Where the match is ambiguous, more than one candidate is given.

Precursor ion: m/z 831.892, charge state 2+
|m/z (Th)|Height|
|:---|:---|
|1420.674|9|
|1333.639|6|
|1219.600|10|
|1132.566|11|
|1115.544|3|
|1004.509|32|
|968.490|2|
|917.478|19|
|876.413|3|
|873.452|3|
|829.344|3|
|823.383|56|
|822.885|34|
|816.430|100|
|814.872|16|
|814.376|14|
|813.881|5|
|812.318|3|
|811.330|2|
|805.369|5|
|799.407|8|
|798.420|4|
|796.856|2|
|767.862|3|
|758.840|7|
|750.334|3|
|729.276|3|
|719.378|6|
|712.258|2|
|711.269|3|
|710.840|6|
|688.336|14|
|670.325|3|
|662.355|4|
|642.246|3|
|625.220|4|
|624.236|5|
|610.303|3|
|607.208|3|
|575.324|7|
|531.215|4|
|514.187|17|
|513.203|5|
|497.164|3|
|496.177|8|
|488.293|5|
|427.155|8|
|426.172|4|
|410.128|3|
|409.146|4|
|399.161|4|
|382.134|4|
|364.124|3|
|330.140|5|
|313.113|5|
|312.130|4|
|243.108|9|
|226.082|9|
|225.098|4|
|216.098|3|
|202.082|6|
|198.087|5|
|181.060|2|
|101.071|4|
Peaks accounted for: 488.293 y4, 575.324 y5, 662.355 y6, 719.378 y7, 816.430 y8, 917.478 y9, 1004.509 y10, 1132.566 y11, 1219.600 y12, 610.303 y12++, 1333.639 y13, 1420.674 y14, 710.840 y14++, 767.862 y15++, 243.108 b2, 330.140 b3, 531.215 b5, 758.840 b15++, 798.420 y8-H2O, 799.407 y8-NH3, 1115.544 y11-NH3, 225.098 b2-H2O, 226.082 b2-NH3, 312.130 b3-H2O, 313.113 b3-NH3, 426.172 b4-H2O, 427.155 b4-NH3, 513.203 b5-H2O, 514.187 b5-NH3, 642.246 b6-NH3, 729.276 b7-NH3, 829.344 b8-H2O, 101.071 a1, 822.885 precursor-H2O++, 823.383 precursor-NH3++, 198.087 internal SQ-H2O, 202.082 internal NS, 216.098 internal SQ
Peptide matches:
1) QNSNSQSTPGSSGQRK (confident)
PTMs: none
Elemental formula: C63H107N25O28
Intensity explained: 78%
Backbone bonds with an ion: 13 of 15

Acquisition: Material from Homo sapiens was analysed. Sample conditions: strain: HEK293; material: cells; extract: total proteome; method: SILAC labelling; fraction: 02. The peptides come from proteins digested with trypsin. Acquired with HCD fragmentation.